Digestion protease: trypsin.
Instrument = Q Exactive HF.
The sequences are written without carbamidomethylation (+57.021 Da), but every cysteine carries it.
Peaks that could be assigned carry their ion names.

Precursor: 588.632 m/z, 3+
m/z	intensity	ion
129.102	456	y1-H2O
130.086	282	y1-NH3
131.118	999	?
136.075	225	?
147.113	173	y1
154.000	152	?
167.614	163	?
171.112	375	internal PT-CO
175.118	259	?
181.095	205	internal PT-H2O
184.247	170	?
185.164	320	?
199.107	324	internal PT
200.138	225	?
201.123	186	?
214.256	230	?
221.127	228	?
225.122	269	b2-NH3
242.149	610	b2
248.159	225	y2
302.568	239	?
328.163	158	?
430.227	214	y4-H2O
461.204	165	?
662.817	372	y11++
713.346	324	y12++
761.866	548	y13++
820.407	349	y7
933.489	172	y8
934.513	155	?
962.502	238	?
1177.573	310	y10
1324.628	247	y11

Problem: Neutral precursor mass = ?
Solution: Neutral mass: 1762.874 Da; formula: (m/z − 1.00728) × 3.

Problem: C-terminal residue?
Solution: K, lysine.

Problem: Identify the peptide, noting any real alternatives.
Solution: LQPTFDEITDRAETK
Reliability: near certain, 99%

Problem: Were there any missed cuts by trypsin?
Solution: 1 missed, following R11.

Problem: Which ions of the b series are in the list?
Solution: b2.

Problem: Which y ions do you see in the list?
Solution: y1, y2, y7, y8, y10, y11, y12 and y13.